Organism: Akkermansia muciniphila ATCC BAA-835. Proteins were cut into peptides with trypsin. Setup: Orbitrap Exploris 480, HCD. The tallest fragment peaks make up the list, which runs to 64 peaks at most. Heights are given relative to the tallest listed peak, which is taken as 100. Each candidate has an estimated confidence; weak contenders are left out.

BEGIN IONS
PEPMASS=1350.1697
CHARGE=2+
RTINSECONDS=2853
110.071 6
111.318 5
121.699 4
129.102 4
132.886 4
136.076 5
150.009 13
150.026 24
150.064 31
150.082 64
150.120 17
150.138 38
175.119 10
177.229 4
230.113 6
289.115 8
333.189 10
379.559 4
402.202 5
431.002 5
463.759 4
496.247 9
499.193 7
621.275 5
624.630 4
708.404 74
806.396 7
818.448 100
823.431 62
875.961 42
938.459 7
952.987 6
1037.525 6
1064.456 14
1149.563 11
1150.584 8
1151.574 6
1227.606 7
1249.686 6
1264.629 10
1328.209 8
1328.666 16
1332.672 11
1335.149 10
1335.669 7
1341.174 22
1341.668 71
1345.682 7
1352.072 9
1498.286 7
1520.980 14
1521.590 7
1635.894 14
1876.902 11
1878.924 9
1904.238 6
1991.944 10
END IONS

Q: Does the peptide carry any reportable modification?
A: None to report.

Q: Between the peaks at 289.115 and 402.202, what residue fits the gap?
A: Gap: 113.087 | Match: leucine or isoleucine (L/I) | Residue mass: 113.084

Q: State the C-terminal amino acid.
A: R (arginine).

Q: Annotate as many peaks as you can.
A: 175.12 = y1; 333.19 = y3; 496.25 = y4; 708.40 = y6; 823.43 = y7; 938.46 = y8; 1037.53 = y9; 1249.69 = y11; 1635.89 = y14; 818.45 = y14++; 875.96 = y15++; 1149.56 = y20++; 289.12 = b3; 402.20 = b4; 1064.46 = b10; 1876.90 = b17; 1991.94 = b18; 806.40 = y7-NH3; 1341.17 = precursor-H2O++; 1341.67 = precursor-NH3++; 136.08 = immonium Y

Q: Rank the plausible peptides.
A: {"SSNLPFSTDDMRVVLVDDVLYTGR": "near certain, 99%"}

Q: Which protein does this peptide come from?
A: Bifunctional protein PyrR (pyrR, B2ULR4), residues 87 to 110.

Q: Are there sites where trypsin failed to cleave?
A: 1 missed: after R12.